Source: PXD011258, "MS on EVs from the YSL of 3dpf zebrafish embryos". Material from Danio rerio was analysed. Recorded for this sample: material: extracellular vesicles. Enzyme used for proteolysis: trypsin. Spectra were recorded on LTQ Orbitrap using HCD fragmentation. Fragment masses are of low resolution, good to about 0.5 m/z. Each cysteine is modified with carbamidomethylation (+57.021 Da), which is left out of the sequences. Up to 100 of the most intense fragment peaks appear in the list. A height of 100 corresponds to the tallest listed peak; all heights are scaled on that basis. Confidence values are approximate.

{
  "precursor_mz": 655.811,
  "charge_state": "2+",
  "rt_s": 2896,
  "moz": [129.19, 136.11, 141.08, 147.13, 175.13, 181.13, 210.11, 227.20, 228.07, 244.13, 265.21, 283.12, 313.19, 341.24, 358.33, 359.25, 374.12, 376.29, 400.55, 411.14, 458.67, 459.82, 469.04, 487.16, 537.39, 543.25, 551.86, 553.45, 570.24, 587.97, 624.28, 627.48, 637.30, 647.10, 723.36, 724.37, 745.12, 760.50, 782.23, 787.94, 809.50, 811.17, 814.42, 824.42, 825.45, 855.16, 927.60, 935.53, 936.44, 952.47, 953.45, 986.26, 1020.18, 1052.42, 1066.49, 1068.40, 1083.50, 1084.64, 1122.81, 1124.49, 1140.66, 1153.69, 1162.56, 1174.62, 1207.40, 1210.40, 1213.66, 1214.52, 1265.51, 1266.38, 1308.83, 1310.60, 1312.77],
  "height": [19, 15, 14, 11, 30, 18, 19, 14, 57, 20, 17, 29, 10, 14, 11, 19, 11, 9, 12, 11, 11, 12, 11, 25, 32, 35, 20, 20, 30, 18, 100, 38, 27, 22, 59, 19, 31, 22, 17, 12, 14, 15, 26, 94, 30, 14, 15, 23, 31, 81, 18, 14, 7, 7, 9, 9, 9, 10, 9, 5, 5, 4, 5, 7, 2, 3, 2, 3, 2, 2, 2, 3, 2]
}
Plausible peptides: {"[Delta:H(2)C(2)]-GGSMQTVSSQFR": "85%", "something unlisted": "15%"}
Intensity explained: 47%
Precursor neutral mass: 1309.607 Da
Annotated peaks: 141.08 b2, 175.13 y1, 210.11 b3-18, 228.07 b3, 341.24 b4-18, 359.25 b4, 487.16 b5, 537.39 y4, 570.24 b6-18, 624.28 y5, 723.36 y6, 724.37 y6 M+1, 824.42 y7, 825.45 y7 M+1, 952.47 y8, 953.45 y8 M+1, 1066.49 y9-17, 1083.50 y9, 1210.40 y11-17